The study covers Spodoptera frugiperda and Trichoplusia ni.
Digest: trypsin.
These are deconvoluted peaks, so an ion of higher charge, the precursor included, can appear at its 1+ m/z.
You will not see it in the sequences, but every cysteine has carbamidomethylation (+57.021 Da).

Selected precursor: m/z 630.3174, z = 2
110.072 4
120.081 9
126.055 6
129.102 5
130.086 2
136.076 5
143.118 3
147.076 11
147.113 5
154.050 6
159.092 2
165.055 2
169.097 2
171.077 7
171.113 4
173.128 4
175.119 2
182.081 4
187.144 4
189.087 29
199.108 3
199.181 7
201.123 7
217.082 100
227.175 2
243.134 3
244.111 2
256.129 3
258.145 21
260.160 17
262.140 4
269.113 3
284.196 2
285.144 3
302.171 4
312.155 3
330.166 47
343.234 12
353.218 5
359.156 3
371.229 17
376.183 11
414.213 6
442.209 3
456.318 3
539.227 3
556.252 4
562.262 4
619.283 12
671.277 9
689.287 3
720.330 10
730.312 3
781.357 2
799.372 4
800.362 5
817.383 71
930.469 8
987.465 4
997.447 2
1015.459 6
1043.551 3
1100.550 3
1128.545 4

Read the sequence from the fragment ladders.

Precursor at m/z 630.3174 and 2+, hence neutral mass 1258.620 Da.

y ladder (C-terminus first), start = water + proton (19.018):
y1 147.113: +128.095 = K
y2 262.140: +115.027 = D
y3 376.183: +114.043 = N
y4 562.262: +186.079 = W
y5 619.283: +57.021 = G
y6 720.330: +101.047 = T
y7 817.383: +97.053 = P
y8 930.469: +113.086 = L/I
y9 1043.551: +113.082 = L/I
The whole peptide (MH+) lies 216.08 above the last y ion, matching possibly D + T, or E + S (order not shown)

From a start of one proton (1.007), the b ions read from the N-terminal end:
b2 217.082: +216.075 = possibly D + T, or E + S (order not shown)
b3 330.166: +113.084 = L/I

That gives <gap 216.075>LLPTGWNDK; these steps do not settle the rest. L = Leu or Ile.

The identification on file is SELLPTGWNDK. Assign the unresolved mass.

SE weighs 216.075, for the gap of 216.075.
Its calculated mass is 1258.619 Da, and the precursor gives 1258.620.

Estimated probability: 0.99
Identified fragments:
147.113	y1
262.140	y2
376.183	y3
562.262	y4
619.283	y5
720.330	y6
817.383	y7
930.469	y8
1043.551	y9
217.082	b2
330.166	b3
129.102	y1-H2O
130.086	y1-NH3
359.156	y3-NH3
799.372	y7-H2O
800.362	y7-NH3
312.155	b3-H2O
189.087	a2
302.171	a3
171.113	internal PT-CO
199.108	internal PT
199.181	internal LL-CO
227.175	internal LL
243.134	internal EL
256.129	internal PTG
442.209	internal PTGW
556.252	internal PTGWN
671.277	internal PTGWND
159.092	imm W